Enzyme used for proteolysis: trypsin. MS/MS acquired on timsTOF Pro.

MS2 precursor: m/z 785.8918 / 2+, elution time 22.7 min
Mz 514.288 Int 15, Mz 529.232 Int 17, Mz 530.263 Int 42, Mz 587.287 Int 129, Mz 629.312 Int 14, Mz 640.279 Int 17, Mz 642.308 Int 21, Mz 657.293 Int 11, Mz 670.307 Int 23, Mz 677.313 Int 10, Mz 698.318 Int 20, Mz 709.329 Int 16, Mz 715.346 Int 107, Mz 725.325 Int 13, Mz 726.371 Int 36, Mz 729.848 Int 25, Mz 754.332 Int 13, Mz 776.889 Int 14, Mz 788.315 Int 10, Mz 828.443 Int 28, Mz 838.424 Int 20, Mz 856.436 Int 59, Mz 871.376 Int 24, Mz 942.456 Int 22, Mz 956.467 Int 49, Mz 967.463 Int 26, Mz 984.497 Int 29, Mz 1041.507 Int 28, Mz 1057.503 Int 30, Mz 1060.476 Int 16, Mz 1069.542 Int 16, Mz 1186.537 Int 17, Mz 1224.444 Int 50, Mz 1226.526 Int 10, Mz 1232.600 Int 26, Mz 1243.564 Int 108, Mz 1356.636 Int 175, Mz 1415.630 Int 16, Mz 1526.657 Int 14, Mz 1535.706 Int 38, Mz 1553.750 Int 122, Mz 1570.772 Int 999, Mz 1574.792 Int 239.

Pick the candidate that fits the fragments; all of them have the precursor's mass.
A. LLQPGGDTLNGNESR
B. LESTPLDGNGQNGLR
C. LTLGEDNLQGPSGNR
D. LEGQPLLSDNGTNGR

Candidate C: LTLGEDNLQGPSGNR. Looking at matched b and y ions, we get 0 for A, 0 for B, 13 for C and 0 for D.

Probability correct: 99%
Annotated peaks: 530.26 [y(5)], 587.29 [y(6)], 715.35 [y(7)], 828.44 [y(8)], 1057.50 [y(10)], 1186.54 [y(11)], 1243.56 [y(12)], 1356.64 [y(13)], 514.29 [b(5)], 629.31 [b(6)], 856.44 [b(8)], 984.50 [b(9)], 1041.51 [b(10)], 698.32 [y(7)-NH3], 1226.53 [y(12)-NH3], 670.31 [y(13)-NH3²⁺], 838.42 [b(8)-H2O], 967.46 [b(9)-NH3], 776.89 [p-H2O²⁺], 1570.77 [p]